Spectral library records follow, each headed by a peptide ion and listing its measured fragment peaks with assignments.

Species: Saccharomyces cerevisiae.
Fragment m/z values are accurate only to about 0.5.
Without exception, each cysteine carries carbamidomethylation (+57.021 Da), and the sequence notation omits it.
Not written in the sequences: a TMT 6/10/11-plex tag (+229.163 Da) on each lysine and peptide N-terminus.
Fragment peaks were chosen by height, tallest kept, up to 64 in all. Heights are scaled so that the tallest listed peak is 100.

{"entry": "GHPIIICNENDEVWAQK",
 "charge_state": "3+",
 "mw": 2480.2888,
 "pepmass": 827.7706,
 "msms": [[303.9, 2], [374.1, 4, "b5²⁺"], [376.2, 12, "y1"], [377.3, 2, "y1+i"], [381.2, 1], [424.2, 4, "b2"], [473.2, 2], [486.2, 2], [487.3, 3, "y2-NH3"], [504.3, 18, "y2"], [505.4, 4, "y2+i"], [558.4, 1], [575.3, 30, "y3"], [576.4, 6, "y3+i"], [632.5, 6, "b9²⁺"], [633.4, 2], [634.3, 4, "b4"], [635.4, 2, "b4+i"], [680.5, 2], [689.3, 4, "b10²⁺"], [690.0, 2], [729.5, 1], [733.6, 2], [744.6, 2], [747.5, 29, "b5"], [760.3, 2], [761.5, 50, "y4"], [762.6, 16, "y4+i"], [770.7, 2], [777.8, 1], [790.2, 1], [797.6, 2], [803.0, 7], [805.9, 1], [811.8, 38, "y11²⁺ or b12²⁺"], [813.9, 3], [816.6, 6], [847.6, 5], [852.6, 13], [859.4, 2], [861.4, 100, "b13²⁺"], [868.0, 1], [869.0, 1], [924.6, 2], [930.3, 1], [931.6, 4], [932.5, 4], [939.9, 2], [940.5, 3], [945.5, 4], [946.4, 2], [954.4, 41, "b14²⁺"], [981.2, 3], [989.9, 37, "b15²⁺"], [1020.6, 2], [1021.5, 1], [1029.6, 2], [1039.6, 2], [1045.1, 3], [1053.9, 27, "b16²⁺"], [1104.5, 3, "y7"], [1155.4, 1], [1218.6, 2, "y8"], [1622.9, 1]]}
Certainty: almost certain, 99%

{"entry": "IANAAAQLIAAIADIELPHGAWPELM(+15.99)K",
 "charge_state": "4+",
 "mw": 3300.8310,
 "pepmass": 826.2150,
 "msms": [[371.1, 10], [376.1, 6, "y1"], [431.8, 25, "y5²⁺"], [492.0, 25, "b8²⁺"], [515.5, 9], [523.2, 9, "y2"], [524.8, 6, "y6²⁺"], [548.3, 21], [549.0, 7], [584.0, 48], [614.3, 21], [619.5, 85, "b11²⁺ or y3-NH3"], [636.1, 5], [662.3, 7], [676.1, 85, "b12²⁺"], [697.0, 13], [706.0, 69, "y10²⁺"], [707.0, 10], [711.3, 21, "b13²⁺"], [712.1, 17], [713.4, 100], [714.2, 7], [760.9, 27], [762.6, 68, "y11²⁺"], [769.0, 7, "b14²⁺"], [774.0, 6], [792.9, 6], [794.9, 7], [798.5, 15], [800.0, 8], [801.5, 5], [804.7, 7], [807.7, 5], [808.7, 20], [813.6, 5], [814.3, 6], [814.9, 5], [817.3, 5], [818.2, 7], [835.3, 8], [862.4, 17, "y5"], [869.3, 5], [883.7, 17, "y13²⁺"], [890.3, 33, "b16²⁺"], [909.3, 15], [910.3, 7], [931.9, 6], [941.2, 48, "y14²⁺"], [942.1, 14], [946.8, 32, "b17²⁺"], [976.9, 48, "y15²⁺"], [982.5, 6, "b8"], [1008.7, 14], [1033.2, 17, "y16²⁺"], [1034.6, 8], [1068.6, 10, "y17²⁺"], [1095.6, 8], [1103.9, 6], [1104.8, 9], [1127.7, 10, "b21²⁺"], [1161.0, 10, "y19²⁺"], [1220.5, 13], [1221.3, 42], [1227.7, 14]]}
Certainty: almost certain, 99%

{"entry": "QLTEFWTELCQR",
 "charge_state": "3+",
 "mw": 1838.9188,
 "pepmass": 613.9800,
 "msms": [[376.4, 17], [430.1, 9], [433.3, 16], [459.8, 29], [463.2, 35, "y3"], [487.9, 13], [497.1, 23, "y7²⁺"], [510.4, 8], [517.9, 32, "b6²⁺"], [530.4, 7], [544.4, 13, "a3"], [546.4, 8], [557.2, 10], [559.4, 19], [561.3, 15], [563.7, 9], [565.1, 20], [568.1, 24], [569.0, 31], [570.2, 12], [571.3, 15], [572.4, 17, "b3"], [576.3, 37, "y4"], [577.8, 18], [585.2, 9], [586.6, 30], [592.4, 15], [594.8, 10], [596.2, 63], [597.2, 12], [598.4, 32], [600.0, 26], [602.1, 39], [603.4, 7], [604.7, 26], [605.5, 14], [606.5, 8], [607.9, 13], [622.6, 100], [623.9, 37, "b8-H2O²⁺"], [632.1, 8], [633.1, 14], [645.8, 12], [657.5, 8], [672.2, 27], [687.1, 12], [689.5, 37, "b9²⁺"], [691.1, 8], [697.3, 10], [698.5, 9], [701.4, 22, "b4"], [703.8, 11], [705.4, 39, "y5"], [717.6, 10], [721.7, 12], [733.1, 8], [755.5, 12], [765.1, 7], [806.3, 29, "y6"], [847.0, 20], [848.6, 34], [918.6, 9], [1034.5, 8, "b6"], [1046.7, 17]]}
Certainty: almost certain, 99%

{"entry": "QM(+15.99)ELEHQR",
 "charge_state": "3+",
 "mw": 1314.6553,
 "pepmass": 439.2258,
 "msms": [[220.5, 2], [276.2, 2], [285.8, 1], [303.0, 4, "y2"], [309.0, 1], [317.5, 3], [341.6, 5, "y5²⁺"], [358.0, 3, "b1"], [359.0, 2], [361.0, 1], [365.4, 1], [374.3, 1], [392.9, 1], [403.8, 1], [405.4, 1], [406.4, 3, "y6²⁺"], [409.1, 2], [411.5, 2], [412.3, 6], [417.9, 100], [418.8, 3], [421.0, 11], [427.4, 3], [429.2, 2], [430.1, 7], [433.3, 18, "parent-H2O³⁺"], [457.3, 3], [475.1, 1], [479.9, 1], [492.7, 1], [505.3, 1], [507.1, 3, "b6²⁺"], [569.2, 16, "y4"], [570.3, 3, "y4+i"], [571.0, 2], [579.5, 1], [580.8, 1], [634.2, 15, "b3"], [635.2, 1, "b3+i"], [682.1, 1], [683.3, 2], [747.3, 2, "b4"], [812.0, 1], [876.2, 2, "b5"]]}
Certainty: almost certain, 99%